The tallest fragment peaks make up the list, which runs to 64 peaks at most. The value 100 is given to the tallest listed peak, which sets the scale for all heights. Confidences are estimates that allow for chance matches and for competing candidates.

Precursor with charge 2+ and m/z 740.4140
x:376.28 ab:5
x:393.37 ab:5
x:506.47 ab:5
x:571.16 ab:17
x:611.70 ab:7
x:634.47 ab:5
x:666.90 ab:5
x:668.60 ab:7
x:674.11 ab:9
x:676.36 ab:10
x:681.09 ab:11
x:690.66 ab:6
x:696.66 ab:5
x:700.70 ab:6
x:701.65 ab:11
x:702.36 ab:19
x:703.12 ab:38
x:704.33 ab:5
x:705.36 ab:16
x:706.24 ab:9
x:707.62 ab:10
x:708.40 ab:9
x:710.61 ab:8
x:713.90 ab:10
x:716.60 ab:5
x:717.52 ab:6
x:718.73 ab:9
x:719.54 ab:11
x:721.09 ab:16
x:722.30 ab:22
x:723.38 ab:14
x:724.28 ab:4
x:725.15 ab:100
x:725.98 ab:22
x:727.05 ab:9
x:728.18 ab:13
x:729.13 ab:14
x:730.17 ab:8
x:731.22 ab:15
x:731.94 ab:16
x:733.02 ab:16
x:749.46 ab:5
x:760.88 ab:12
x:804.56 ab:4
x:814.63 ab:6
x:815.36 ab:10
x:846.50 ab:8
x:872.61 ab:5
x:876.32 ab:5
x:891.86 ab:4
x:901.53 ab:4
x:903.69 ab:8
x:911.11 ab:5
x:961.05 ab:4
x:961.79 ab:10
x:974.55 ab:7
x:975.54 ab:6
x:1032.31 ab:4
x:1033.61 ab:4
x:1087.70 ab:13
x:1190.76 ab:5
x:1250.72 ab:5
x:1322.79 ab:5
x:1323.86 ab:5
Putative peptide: [TMT6plex]-YLQAVVSSMPR
Estimated confidence: strong, 90%
Competing matches: n/a
Formula: C63[13C]4H111N16[15N]O18S
Calculated mass: 1478.8118 Da
Cleavages seen: 6 of 10
Source protein: Myotubularin-related protein 5 (SBF1, O95248)
Residues: 1245-1255
Organism: Homo sapiens
Neutral mass: 1478.813 Da
Order not shown by the fragments: S7-R11
Identified fragments: {"b4": 705.36, "prec-H2O++": 731.22, "y10": 1087.70, "y6": 676.36, "b4 iso1": 706.24, "b6": 903.69, "y8": 846.50, "y9": 974.55, "b3": 634.47, "b2": 506.47, "b1": 393.37, "b9-H2O": 1190.76, "b5": 804.56}

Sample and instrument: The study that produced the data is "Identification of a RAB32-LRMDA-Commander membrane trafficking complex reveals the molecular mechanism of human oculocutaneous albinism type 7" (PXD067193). Sample organism: Homo sapiens. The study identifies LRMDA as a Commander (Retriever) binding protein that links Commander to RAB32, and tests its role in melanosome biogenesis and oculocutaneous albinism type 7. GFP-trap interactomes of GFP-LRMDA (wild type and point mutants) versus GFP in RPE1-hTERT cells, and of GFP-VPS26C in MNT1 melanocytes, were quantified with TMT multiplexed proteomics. Recorded for this sample: material: GFP-trap pulldown from cultured cells; treatment: GFP-trap pull-down; method: TMT 10plex, high-pH fractionated, SPS-MS3, Proteome Discoverer result file. Digestion of the proteins employed trypsin. For these spectra the fragmentation method was CID. Fragment masses are of low resolution, good to about 0.5 m/z.